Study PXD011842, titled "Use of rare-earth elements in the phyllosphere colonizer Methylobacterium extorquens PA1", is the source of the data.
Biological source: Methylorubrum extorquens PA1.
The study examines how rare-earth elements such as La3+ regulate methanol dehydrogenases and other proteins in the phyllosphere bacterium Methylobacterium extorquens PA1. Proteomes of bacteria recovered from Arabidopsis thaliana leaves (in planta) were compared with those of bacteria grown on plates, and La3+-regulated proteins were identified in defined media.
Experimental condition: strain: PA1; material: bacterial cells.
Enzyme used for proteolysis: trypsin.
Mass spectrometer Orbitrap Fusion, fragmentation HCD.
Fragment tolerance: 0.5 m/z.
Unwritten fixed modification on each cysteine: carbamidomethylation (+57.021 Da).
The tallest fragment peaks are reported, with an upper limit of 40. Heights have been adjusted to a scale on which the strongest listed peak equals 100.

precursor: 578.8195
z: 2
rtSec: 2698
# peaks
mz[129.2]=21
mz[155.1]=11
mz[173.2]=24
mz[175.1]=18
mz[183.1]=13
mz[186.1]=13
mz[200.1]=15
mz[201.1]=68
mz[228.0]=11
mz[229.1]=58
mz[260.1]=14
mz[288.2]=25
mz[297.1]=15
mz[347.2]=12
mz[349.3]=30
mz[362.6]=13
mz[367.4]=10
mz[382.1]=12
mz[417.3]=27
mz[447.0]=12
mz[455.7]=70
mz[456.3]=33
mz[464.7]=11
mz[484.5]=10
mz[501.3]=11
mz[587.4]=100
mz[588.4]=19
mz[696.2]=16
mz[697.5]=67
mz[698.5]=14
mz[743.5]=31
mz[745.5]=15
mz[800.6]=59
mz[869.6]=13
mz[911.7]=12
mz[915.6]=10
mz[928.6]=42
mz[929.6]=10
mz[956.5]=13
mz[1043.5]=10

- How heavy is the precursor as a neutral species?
  Take the m/z, subtract 1.00728, multiply what remains by 2, and you get 1155.624 Da.

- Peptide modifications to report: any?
  The answer is no.

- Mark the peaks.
  587.4 -> y5; 201.1 -> a2; 800.6 -> y8; 229.1 -> b2; 928.6 -> y9; 743.5 -> y7; 417.3 -> y3; 288.2 -> y2; 588.4 -> y5+i; 175.1 -> y1; 869.6 -> b9; 929.6 -> y9+i

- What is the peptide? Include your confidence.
  VEQGGVGLELR
Match confidence: confident

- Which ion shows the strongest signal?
  The annotation at m/z 587.4 is y5, which stands for the last 5 residues (GLELR), charge 1+.

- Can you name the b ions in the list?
  b2 and b9.

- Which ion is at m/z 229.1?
  The peak at m/z 229.1 is assigned to b2, which represents the first 2 residues (VE), charge 1+.

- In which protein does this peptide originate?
  Transglutaminase family protein (KEC54_18775, A0AAX3WAT2), residues 941 to 951; number of other genes with the same peptide: 2.